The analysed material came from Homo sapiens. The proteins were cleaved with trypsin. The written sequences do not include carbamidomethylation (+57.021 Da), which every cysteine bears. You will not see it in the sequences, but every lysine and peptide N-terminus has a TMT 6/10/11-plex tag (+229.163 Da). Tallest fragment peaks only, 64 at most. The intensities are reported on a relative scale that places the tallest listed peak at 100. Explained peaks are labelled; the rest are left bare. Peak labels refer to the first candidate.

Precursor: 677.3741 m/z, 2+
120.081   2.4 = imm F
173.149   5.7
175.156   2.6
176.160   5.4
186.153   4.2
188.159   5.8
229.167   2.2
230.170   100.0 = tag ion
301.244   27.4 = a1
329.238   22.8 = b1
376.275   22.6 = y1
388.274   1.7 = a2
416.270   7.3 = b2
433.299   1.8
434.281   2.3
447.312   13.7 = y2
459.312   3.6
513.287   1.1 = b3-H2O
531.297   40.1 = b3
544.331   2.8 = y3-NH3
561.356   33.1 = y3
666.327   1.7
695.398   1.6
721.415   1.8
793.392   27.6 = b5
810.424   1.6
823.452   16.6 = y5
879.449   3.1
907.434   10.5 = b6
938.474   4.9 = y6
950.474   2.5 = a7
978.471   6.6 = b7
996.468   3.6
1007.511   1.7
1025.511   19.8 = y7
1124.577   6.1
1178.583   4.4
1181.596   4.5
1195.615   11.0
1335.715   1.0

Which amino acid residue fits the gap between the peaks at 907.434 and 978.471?
Gap: 71.037 | Match: alanine (A) | Residue mass: 71.037

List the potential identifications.
* VSDFDNAK [99%]

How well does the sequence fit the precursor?
That is an error of -0.4 ppm, since the calculated m/z is 677.3744.

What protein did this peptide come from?
Proto-oncogene tyrosine-protein kinase Src (SRC, P12931), residues 191 to 198.